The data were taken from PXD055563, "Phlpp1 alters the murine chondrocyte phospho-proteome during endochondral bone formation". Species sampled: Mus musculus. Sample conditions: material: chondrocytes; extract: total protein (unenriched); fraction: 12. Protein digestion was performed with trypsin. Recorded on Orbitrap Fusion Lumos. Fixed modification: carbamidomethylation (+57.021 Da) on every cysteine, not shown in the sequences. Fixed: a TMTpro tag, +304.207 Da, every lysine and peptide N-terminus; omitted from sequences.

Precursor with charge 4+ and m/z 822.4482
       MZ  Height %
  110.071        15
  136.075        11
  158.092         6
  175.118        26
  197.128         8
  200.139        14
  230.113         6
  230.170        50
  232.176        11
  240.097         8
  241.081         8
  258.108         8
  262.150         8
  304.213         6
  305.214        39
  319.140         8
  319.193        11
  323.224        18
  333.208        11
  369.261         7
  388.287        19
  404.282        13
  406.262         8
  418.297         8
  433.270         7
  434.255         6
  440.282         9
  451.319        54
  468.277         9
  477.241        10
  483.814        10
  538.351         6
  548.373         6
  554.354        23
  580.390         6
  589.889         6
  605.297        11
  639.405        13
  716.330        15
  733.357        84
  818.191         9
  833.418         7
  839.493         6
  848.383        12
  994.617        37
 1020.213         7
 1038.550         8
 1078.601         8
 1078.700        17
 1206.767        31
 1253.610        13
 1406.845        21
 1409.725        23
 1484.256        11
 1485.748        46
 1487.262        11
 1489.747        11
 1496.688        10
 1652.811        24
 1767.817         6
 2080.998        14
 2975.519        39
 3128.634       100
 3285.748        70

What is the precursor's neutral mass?
Mass (neutral) 3285.764 Da, computed as (m/z − 1.00728) × 4.

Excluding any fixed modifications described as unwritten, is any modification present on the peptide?
None.

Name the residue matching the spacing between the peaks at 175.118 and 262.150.
The gap is 87.032, which matches serine (S), residue mass 87.032.

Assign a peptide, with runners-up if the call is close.
KQELVAELDQDEKDQQNTSR
ID confidence: 0.99

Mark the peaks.
y1 +R = 175.118; y2 +S = 262.150; y4 +NT = 477.241; y5 +Q = 605.297; y6 +Q = 733.357; y7 +D = 848.383; y9 +EK = 1409.725; y11 +QD = 1652.811; y15 = 2080.998; b1^2 +K = 369.261; b3 +QE = 994.617; b4^2 +L = 554.354; b5 +V = 1206.767; b6^2 +A = 639.405; b7 +E = 1406.845; y1-NH3 = 158.092; y6-NH3 = 716.330; p-NH3^4 = 818.191; cleaved tag = 305.214